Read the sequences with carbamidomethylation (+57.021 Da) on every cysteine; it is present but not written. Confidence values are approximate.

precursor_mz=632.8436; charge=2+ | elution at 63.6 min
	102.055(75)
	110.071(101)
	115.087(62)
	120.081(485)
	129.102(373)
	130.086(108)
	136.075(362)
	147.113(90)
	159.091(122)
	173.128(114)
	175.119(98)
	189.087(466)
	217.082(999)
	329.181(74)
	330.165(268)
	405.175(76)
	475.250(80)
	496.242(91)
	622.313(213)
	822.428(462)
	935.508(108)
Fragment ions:
| m/z | ion |
|---|---|
| 147.113 | y1 |
| 475.250 | y4 |
| 622.313 | y5 |
| 822.428 | y7 |
| 935.508 | y8 |
| 217.082 | b2 |
| 330.165 | b3 |
| 129.102 | y1-H2O |
| 130.086 | y1-NH3 |
| 329.181 | y3-H2O |
| 189.087 | a2 |
| 405.175 | internal-FQE |
| 102.055 | immonium E |
| 120.081 | immonium F |
ID: SELISIFQEAK [almost certain, 99%]
PTMs: none
Formula: C57H93N13O19
Theoretical neutral mass: 1263.6711 Da
Error: +1.2 ppm
Explained intensity: 80%
Cleavages seen: 6 of 10
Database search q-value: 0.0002
Taxon: Homo sapiens
Measured neutral mass: 1263.673 Da
Order taken from the database: S1-E2, S5-I6, Q8-A10

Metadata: The sample was taken from Homo sapiens. Sample details: strain: HepG2; material: cells; genotype: FLAG-tagged Fam20C overexpression; extract: anti-FLAG immunoprecipitation, in-gel digest. Peptides were generated by digestion with trypsin. Instrument used: Q Exactive. Fragmentation used: HCD.